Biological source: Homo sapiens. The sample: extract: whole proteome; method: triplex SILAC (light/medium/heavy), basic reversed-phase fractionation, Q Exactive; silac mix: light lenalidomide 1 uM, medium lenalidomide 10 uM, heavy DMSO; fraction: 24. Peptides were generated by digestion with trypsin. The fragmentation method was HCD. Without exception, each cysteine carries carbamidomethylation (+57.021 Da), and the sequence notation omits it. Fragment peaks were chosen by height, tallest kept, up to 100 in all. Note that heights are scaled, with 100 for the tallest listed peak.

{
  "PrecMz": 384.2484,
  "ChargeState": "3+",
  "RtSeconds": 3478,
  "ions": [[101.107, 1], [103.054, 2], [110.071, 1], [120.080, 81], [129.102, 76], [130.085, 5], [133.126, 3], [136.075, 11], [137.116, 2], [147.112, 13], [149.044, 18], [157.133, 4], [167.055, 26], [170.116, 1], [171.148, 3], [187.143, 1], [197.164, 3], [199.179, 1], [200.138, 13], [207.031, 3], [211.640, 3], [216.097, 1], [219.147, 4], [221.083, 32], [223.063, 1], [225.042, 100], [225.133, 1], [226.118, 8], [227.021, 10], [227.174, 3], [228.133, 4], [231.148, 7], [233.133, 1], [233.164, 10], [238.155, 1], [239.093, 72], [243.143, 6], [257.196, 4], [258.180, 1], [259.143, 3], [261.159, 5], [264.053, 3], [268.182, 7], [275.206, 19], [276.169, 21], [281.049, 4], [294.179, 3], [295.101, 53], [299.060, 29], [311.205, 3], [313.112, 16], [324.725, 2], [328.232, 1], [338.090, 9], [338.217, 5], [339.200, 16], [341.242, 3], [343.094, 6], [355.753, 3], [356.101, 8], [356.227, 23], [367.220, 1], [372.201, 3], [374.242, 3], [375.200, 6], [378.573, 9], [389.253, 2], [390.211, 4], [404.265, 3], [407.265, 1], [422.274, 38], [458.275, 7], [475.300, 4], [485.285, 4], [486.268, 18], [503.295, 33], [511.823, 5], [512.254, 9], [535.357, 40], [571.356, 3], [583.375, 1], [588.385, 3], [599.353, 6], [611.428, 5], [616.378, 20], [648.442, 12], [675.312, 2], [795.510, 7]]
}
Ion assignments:
y1 +K	147.11
y2 +K	275.21
y3 +F	422.27
y3^2	211.64
y4 +L	535.36
y4^2	268.18
y5 +L	648.44
y5^2	324.73
y6 +F	795.51
y8^2 +NI	511.82
b2 +KN	243.14
b3 +I	356.23
b4 +F	503.30
b5 +L	616.38
y1-H2O	129.10
y1-NH3	130.09
y2-H2O	257.20
y2-NH3	258.18
y3-H2O	404.27
b2-H2O	225.13
b2-NH3	226.12
b3-H2O	338.22
b3-NH3	339.20
b4-H2O	485.29
b4-NH3	486.27
b5-NH3	599.35
a1	101.11
a3	328.23
a4	475.30
a5	588.39
p-NH3^3	378.57
int. IFL	374.24
int. NIF	375.20
int. LFK	389.25
immonium F	120.08
Suggested sequence: KNIFLLFKK
Posterior probability: 99%
Lower-ranked matches: none found
PTMs: none | Formula: C58H95N13O11 | Theoretical neutral mass: 1149.7274 Da | Mass error: -3.5 ppm | Backbone bonds with an ion: 8 of 8 | Protein match: Double-stranded RNA-specific adenosine deaminase (ADAR, P55265) | Location: 1159-1167 | Species: Homo sapiens | Measured neutral mass: 1149.723 Da | Order not shown by the fragments: none